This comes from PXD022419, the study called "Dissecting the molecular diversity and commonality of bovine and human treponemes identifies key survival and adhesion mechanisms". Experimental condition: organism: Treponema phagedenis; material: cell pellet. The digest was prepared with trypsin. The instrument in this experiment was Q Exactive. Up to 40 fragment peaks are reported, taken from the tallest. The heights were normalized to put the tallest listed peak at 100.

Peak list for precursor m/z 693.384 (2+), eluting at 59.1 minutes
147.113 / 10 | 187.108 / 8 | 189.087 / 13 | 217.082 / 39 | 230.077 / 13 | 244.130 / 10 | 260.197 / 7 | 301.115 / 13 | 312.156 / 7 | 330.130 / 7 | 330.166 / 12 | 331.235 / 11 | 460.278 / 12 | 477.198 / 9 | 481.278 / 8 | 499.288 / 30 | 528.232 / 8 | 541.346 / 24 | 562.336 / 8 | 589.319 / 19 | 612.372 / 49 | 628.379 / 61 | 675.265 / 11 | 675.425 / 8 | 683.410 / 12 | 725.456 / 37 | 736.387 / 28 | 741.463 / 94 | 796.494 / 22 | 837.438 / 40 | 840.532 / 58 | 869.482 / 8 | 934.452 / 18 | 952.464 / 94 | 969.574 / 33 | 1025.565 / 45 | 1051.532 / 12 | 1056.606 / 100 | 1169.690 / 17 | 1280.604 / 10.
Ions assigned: 189.087 [a2], 217.082 [b2], 312.156 [b3-H2O], 330.166 [b3], 528.232 [b5-H2O], 541.346 [y5], 628.379 [y6], 741.463 [y7], 840.532 [y8], 969.574 [y9], 1056.606 [y10], 1169.690 [y11]
Candidates, best first:
1) SEISEVISPVLGR (confidence 0.99)
PTMs: none | Molecular formula: C60H104N16O21 | Theoretical neutral mass: 1384.7562 Da | Backbone bonds with an ion: 7 of 12 | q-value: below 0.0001 | Order not fixed by the main ion series: S1-E2, P9-R13
Looks chimeric with: GVDKVIIAGGDVDTFEEAIK, charge 3, m/z 692.70; its peaks: 147.113 [y1], 260.197 [y2], 331.235 [y3], 460.278 [y4], 499.288 [b5], 589.319 [y5], 612.372 [b6], 725.456 [b7], 736.387 [y6], 796.494 [b8], 837.438 [y7], 952.464 [y8], 1025.565 [b11], 1051.532 [y9], 1280.604 [y12]